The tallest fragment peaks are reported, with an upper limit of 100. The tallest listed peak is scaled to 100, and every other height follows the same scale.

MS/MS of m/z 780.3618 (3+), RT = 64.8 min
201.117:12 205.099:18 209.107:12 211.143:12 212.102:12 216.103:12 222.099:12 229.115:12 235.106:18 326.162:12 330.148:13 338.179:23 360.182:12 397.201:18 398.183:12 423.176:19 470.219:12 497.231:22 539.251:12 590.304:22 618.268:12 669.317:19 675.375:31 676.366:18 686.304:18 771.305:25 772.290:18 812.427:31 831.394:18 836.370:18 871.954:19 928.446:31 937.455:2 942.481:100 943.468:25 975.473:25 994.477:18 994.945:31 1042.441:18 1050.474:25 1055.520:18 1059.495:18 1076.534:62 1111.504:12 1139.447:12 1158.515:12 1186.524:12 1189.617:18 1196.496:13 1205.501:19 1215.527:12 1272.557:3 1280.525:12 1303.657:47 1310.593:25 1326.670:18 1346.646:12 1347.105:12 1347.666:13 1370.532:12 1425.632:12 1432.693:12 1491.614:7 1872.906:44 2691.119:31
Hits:
1. GFFDPNTQENLTYHQLMQR | 0.90
Molecular formula: C103H151N29O32S; Theoretical neutral mass: 2338.0801 Da; Measured neutral mass: 2338.064 Da
Fragment ions:
338.179 → y5²⁺
812.427 → y6
975.473 → y7
1076.534 → y8
1189.617 → y9
1303.657 → y10
1432.693 → y11
831.394 → y13²⁺
1872.906 → y15
994.477 → y16²⁺
205.099 → b2
1059.495 → y8-NH3
928.446 → y15-NH3²⁺

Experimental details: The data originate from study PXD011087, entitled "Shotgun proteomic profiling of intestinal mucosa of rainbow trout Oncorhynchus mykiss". Sample: Oncorhynchus mykiss. The sample: material: posterior intestinal mucosa; treatment: mock exposure (sterile tryptic soya broth); time: 3 days post exposure; extract: FASP tryptic digest. Protease: trypsin. Note that the instrument was TripleTOF 5600.